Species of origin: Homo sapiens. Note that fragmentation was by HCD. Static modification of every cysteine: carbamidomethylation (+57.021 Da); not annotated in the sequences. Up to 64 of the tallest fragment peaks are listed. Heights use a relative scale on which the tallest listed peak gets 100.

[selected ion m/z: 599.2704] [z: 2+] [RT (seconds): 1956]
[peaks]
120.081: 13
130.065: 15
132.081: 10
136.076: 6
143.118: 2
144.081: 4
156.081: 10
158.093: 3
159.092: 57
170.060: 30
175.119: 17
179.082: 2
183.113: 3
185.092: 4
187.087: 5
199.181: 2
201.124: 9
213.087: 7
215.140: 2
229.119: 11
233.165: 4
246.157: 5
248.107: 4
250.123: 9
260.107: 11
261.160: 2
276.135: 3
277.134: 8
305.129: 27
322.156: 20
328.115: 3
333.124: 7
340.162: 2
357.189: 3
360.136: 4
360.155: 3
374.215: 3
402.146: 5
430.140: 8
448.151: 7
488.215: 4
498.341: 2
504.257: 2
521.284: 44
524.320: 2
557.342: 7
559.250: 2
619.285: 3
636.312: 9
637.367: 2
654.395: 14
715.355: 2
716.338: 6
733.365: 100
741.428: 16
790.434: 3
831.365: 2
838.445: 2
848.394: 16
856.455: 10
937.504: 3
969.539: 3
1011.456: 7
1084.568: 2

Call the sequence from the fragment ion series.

The precursor is at m/z 599.2704, its charge is 2+, and its neutral mass is 1196.526 Da.

y ions read from the C-terminal end; the starting point is water plus a proton (19.018):
y1 175.119: +156.101 = R
y2 246.157: +71.038 = A
y3 374.215: +128.058 = Q
y4 521.284: +147.069 = F
y5 636.312: +115.028 = D
y6 733.365: +97.053 = P
y7 848.394: +115.029 = D
y8 1011.456: +163.062 = Y
Intact peptide (MH+) less the final y ion: 186.08 = W

The matched peptide reads WYDPDFQAR and has a calculated mass of 1196.525 Da.

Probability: 0.99
Fragment assignments:
- 175.12: y1
- 246.16: y2
- 374.22: y3
- 521.28: y4
- 636.31: y5
- 733.37: y6
- 848.39: y7
- 1011.46: y8
- 158.09: y1-NH3
- 357.19: y3-NH3
- 504.26: y4-NH3
- 619.29: y5-NH3
- 715.36: y6-H2O
- 716.34: y6-NH3
- 831.37: y7-NH3
- 322.16: a2
- 185.09: int(DP-CO)
- 213.09: int(DP)
- 276.14: int(FQ)
- 328.12: int(DPD)
- 360.16: int(PDF)
- 488.22: int(PDFQ)
- 559.25: int(PDFQA)
- 120.08: Imm-F
- 136.08: Imm-Y
- 159.09: Imm-W